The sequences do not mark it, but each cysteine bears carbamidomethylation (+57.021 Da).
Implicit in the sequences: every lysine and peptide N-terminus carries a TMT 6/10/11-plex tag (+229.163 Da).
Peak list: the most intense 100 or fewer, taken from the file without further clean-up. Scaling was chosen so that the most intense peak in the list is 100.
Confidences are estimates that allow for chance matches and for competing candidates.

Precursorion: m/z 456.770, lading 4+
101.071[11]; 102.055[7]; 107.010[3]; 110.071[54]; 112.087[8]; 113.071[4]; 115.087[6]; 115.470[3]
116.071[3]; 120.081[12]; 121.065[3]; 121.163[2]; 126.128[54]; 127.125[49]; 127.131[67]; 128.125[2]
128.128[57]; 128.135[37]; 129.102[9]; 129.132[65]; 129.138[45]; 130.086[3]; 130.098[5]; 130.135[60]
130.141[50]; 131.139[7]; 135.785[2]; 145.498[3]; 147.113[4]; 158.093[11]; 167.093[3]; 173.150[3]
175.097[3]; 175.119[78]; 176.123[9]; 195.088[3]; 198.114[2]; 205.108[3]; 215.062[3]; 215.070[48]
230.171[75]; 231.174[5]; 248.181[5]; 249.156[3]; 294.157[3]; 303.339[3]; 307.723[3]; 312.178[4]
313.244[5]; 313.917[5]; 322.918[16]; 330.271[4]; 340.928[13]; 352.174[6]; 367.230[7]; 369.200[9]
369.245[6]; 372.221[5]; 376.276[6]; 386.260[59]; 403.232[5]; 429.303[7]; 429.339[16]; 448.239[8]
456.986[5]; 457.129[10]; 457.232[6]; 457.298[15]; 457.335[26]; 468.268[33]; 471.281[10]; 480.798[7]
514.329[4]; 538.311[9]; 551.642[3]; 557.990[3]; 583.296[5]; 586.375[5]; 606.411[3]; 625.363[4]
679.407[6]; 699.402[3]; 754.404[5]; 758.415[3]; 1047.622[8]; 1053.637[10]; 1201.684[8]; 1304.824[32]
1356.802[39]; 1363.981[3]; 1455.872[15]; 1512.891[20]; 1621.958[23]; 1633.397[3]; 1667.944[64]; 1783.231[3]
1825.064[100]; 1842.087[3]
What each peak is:
m/z 175.119: y(1) +R
m/z 312.178: y(2) +H
m/z 369.200: y(3) +G
m/z 468.268: y(4) +V
m/z 583.296: y(5) +D
m/z 1053.637: y(7) +LK
m/z 514.329: b(2) +RQ
m/z 1356.802: b(7)
m/z 1455.872: b(8) +V
m/z 1512.891: b(9) +G
m/z 158.093: y(1)-NH3
m/z 352.174: y(3)-NH3
m/z 249.156: b(2)-NH3++
m/z 625.363: b(3)-NH3
m/z 754.404: b(4)-NH3
m/z 294.157: internal-VGH
m/z 586.375: internal-LKD
m/z 101.071: Imm-Q
m/z 102.055: Imm-E
m/z 110.071: Imm-H
m/z 112.087: Imm-R-NH3
m/z 230.171: tag ion
m/z 126.128: reporter
m/z 127.125: reporter
m/z 127.131: reporter
m/z 128.125: reporter
m/z 128.128: reporter
m/z 128.135: reporter
m/z 129.132: reporter
m/z 129.138: reporter
m/z 130.135: reporter
m/z 130.141: reporter
m/z 131.139: reporter
m/z 176.123: y(1) iso1
m/z 231.174: tag ion iso1
Peptide matches:
  RQQELKDVGHR (near certain)
PTMs: only the fixed ones
Molecular formula: C72[13C]8H136N24[15N]2O22
Matched intensity: 58%
Backbone bonds with an ion: 7 of 10
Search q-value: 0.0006
Protein match: Catenin alpha-1 (CTNNA1, P35221)
Order not shown by the fragments: R1-Q2, Q3-E4, L5-K6

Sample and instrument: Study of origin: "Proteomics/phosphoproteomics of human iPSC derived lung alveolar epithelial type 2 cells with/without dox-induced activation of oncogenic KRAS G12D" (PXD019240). Sample species: Homo sapiens. Sample details: strain: iPSC line with NKX2-1 GFP and SFTPC tdTomato reporters; material: iPSC-derived alveolar epithelial type 2 cells; genotype: doxycycline-inducible KRAS G12D in AAVS1; extract: whole proteome; tmt mix: doxycycline vs vehicle. Cleaved with trypsin. MS used: Q Exactive HF-X. Charge deconvolution was applied to those fragments whose charge was readable.